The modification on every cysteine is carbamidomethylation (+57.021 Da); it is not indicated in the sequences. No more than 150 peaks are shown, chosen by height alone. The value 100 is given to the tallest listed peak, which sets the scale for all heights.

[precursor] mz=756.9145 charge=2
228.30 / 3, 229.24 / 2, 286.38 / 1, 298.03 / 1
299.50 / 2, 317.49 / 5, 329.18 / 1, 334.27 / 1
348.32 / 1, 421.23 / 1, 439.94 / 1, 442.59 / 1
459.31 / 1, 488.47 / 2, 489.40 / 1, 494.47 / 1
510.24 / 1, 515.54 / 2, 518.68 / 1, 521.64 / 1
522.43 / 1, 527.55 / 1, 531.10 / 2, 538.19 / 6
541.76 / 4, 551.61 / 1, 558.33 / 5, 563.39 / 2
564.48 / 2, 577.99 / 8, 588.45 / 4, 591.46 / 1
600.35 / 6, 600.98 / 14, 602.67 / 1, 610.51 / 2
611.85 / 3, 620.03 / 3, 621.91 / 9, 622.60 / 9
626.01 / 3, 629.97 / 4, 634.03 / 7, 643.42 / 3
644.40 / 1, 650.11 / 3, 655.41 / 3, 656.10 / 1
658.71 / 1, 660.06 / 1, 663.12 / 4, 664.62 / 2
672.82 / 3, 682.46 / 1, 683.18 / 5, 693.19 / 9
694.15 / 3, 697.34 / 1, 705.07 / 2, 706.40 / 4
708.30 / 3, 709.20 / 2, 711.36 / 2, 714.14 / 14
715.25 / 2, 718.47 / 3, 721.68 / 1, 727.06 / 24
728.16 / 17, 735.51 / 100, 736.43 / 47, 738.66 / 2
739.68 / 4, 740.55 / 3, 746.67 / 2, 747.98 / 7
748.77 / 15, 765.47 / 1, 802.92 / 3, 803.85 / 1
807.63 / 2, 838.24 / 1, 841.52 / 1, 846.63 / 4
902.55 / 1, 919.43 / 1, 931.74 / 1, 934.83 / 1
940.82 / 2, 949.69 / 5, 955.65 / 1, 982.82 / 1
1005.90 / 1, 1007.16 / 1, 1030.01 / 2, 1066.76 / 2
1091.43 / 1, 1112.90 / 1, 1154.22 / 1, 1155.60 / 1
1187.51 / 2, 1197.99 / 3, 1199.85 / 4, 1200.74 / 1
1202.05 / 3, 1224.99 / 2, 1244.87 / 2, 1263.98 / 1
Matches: none found

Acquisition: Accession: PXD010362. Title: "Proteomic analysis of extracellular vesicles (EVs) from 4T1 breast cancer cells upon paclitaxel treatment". The sample under study is from Mus musculus. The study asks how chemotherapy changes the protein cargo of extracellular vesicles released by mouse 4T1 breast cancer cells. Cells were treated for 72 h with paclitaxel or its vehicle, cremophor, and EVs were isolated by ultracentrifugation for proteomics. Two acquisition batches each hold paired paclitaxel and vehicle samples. Experimental condition: strain: 4T1; material: extracellular vesicles; treatment: vehicle (cremophor); time: 72 h; medium: EV-depleted medium with 5% FBS. Note that the instrument was LTQ Orbitrap Elite. Expect fragment mass errors of up to 0.5 m/z.